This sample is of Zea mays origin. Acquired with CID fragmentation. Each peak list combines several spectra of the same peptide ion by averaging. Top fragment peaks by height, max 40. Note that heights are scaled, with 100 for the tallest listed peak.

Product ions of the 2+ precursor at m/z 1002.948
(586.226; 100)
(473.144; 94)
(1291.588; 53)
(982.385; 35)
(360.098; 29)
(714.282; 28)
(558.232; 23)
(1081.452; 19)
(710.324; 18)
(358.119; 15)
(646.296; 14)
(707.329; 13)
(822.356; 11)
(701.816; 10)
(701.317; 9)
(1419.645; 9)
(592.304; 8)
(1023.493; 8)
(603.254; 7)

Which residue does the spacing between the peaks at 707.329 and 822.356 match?
Peak-to-peak difference 115.027; matches aspartate (D), residue mass 115.027.

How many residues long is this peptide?
Residues: 18.

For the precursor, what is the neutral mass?
Result 2003.881 Da; calc: (m/z − 1.00728) × 2.

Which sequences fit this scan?
(+42.01)-ADEDIQPIVC(+57.02)DN(+0.98)GTGMVK
Conf.: high

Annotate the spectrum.
mz,ion
358.119,b3
360.098,internal DED
473.144,b4
558.232,a5
586.226,b5
592.304,y6
646.296,y12 2+
701.317,y13-H2O 2+
701.816,y13-NH3 2+
707.329,y7
710.324,y13 2+
714.282,b6
822.356,y8
982.385,y9
1023.493,b9
1081.452,y10
1291.588,y12
1419.645,y13

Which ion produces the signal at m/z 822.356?
The peak at m/z 822.356 is the ion y8, which here means the last 8 residues (DNGTGMVK), charge 1+.

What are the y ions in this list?
y6, y7, y8, y9, y10, y12 and y13.

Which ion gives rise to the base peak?
m/z 586.226 is due to b5, that is, the first 5 residues (ADEDI), charge 1+.

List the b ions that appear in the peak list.
b3, b4, b5, b6 and b9.